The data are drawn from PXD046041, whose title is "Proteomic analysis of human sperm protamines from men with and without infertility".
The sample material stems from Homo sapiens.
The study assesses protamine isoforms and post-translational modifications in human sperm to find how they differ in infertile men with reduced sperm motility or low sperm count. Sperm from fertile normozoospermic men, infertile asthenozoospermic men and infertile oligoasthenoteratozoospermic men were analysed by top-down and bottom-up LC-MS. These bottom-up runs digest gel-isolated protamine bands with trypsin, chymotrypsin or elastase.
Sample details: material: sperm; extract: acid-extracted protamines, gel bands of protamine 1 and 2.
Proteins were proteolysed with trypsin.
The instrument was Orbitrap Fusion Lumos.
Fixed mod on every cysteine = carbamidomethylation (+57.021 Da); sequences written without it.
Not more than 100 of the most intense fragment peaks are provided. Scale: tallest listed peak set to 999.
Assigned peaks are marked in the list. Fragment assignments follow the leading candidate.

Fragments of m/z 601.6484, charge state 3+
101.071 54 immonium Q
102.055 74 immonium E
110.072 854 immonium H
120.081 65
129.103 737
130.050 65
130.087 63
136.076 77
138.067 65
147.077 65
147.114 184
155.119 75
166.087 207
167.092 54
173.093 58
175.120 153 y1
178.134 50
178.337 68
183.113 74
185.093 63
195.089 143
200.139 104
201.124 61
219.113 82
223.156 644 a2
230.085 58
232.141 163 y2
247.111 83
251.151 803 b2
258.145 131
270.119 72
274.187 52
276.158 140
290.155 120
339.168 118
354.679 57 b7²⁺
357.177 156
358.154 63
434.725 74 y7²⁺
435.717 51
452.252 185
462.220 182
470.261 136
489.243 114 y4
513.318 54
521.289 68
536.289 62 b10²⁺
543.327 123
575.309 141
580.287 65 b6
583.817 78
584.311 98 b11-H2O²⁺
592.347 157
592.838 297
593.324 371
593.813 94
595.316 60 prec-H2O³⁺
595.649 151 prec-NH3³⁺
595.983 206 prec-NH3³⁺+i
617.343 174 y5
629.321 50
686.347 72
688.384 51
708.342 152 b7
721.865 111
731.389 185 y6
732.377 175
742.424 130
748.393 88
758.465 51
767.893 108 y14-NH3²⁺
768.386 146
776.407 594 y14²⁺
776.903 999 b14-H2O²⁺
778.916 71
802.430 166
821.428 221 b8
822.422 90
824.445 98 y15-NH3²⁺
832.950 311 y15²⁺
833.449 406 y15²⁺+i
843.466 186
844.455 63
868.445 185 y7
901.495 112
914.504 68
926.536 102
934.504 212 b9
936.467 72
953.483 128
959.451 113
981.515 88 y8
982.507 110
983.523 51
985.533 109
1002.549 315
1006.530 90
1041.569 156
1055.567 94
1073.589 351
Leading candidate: HLGGSQQLLHNKQEGR picked at isotope +1 (80%); anything else (20%)